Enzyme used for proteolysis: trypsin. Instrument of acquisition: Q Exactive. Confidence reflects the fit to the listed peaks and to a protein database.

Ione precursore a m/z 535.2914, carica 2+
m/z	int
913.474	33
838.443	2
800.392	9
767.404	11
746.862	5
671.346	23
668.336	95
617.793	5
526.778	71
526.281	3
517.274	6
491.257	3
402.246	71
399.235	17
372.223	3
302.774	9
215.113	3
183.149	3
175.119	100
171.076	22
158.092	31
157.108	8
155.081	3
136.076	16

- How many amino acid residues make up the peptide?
  Length: 10 residues.

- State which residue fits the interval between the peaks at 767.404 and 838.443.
  The gap comes to 71.039. The residue that fits is alanine (A), residue mass 71.037.

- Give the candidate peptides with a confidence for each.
  RIEGPDVAGR
Confidence: firm, 99%
Could also be: none in contention

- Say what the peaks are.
  y1 at 175.12; b6 at 668.34; p-NH3 2+ at 526.78; y4 at 402.25; y9 at 913.47; y1-NH3 at 158.09; y7 at 671.35; b3 at 399.24; b7 at 767.40; y8 at 800.39; y1-H2O at 157.11; y5 at 517.27; GP internal at 155.08; p-H2O 2+ at 526.28; y2-NH3 at 215.11; b8 at 838.44

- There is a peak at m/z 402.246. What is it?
  m/z 402.246, ion y4, the last 4 residues (VAGR), charge 1+.

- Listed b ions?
  b3, b6, b7 and b8.